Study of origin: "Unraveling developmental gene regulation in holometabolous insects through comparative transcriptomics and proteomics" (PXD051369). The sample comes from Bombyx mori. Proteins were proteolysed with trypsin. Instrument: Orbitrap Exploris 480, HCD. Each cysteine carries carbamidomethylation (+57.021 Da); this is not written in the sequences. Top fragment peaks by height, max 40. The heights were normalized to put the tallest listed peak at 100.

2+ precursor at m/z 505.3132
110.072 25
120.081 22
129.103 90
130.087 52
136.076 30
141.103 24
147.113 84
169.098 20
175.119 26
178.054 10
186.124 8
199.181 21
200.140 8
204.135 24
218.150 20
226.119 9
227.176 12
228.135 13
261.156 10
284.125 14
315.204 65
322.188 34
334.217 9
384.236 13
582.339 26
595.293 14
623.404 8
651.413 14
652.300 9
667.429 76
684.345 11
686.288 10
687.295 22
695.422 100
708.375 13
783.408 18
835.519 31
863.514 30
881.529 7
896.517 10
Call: LNRPTIPAK
Match probability: 99%
Modified residues: none
Molecular formula: C45H80N14O12
Theoretical neutral mass: 1008.6080 Da
Mass error: +3.8 ppm
Share of listed intensity explained: 62%
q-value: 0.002
Order not shown by the fragments: L1-N2, P4-T5
Fragment matches: 695.422 b6; 129.103 y1-H2O; 147.113 y1; 667.429 a6; 315.204 y3; 130.087 y1-NH3; 835.519 a8; 863.514 b8; 582.339 b5; 141.103 int. PA-CO; 169.098 int. PA; 218.150 y2; 384.236 b3; 228.135 b2; 200.140 a2